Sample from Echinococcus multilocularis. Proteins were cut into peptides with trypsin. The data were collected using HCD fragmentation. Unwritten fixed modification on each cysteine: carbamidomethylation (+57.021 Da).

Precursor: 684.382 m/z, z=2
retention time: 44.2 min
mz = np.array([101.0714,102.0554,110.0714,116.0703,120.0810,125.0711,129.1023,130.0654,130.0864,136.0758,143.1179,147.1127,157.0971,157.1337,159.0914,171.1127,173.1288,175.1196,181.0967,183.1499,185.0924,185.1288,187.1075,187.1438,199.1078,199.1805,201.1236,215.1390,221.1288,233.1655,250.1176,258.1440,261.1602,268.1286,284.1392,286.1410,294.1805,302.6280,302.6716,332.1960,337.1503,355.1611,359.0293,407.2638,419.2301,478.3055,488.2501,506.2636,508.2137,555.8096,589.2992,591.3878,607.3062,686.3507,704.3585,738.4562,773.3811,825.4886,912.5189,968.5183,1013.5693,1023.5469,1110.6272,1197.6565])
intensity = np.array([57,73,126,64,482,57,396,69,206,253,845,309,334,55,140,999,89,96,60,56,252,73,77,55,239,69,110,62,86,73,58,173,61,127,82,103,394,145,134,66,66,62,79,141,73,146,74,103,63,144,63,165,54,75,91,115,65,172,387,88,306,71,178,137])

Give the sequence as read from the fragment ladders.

The precursor has m/z 684.382 and charge 2+, which gives a neutral mass of 1366.749 Da.

We read the y series from the C-terminus, starting from water plus a proton (19.018):
y1 147.1127: +128.0949 = K
y2 294.1805: +147.0678 = F
y3 407.2638: +113.0833 = L/I
y4 478.3055: +71.0417 = A
y5 591.3878: +113.0823 = L/I
y6 738.4562: +147.0684 = F
y7 825.4886: +87.0324 = S
y8 912.5189: +87.0303 = S
y9 1013.5693: +101.0504 = T
y10 1110.6272: +97.0579 = P
y11 1197.6565: +87.0293 = S
Spacing between the final y ion and MH+: 170.10 = perhaps A + V, or G + L/I (order unknown)

b series, N-terminal end first, starting from the mass of a proton (1.007):
b2 171.1127: +170.1054 = perhaps A + V, or G + L/I (order unknown)
b3 258.1440: +87.0313 = S

From these steps alone: [170.1054 Da]SPTSSFLALFK. Any L could be I.

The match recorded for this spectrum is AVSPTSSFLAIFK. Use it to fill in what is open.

The gap of 170.1054 is AV, calculated 170.106.
The whole peptide comes to 1366.750 Da, against 1366.749 measured.

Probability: 0.99
Fragment annotation:
147.1127	y1+
294.1805	y2+
407.2638	y3+
478.3055	y4+
591.3878	y5+
738.4562	y6+
825.4886	y7+
912.5189	y8+
1013.5693	y9+
1110.6272	y10+
555.8096	y10++
1197.6565	y11+
171.1127	b2+
258.1440	b3+
129.1023	y1-H2O+
130.0864	y1-NH3+
143.1179	a2+
157.0971	internal-SP-CO
157.1337	internal-LA-CO
181.0967	internal-PT-H2O
185.0924	internal-SP
185.1288	internal-LA
187.1075	internal-VS
199.1078	internal-PT
233.1655	internal-FL-CO
261.1602	internal-FL
268.1286	internal-SPT-H2O
286.1410	internal-SPT
332.1960	internal-FLA
419.2301	internal-SFLA
120.0810	immonium F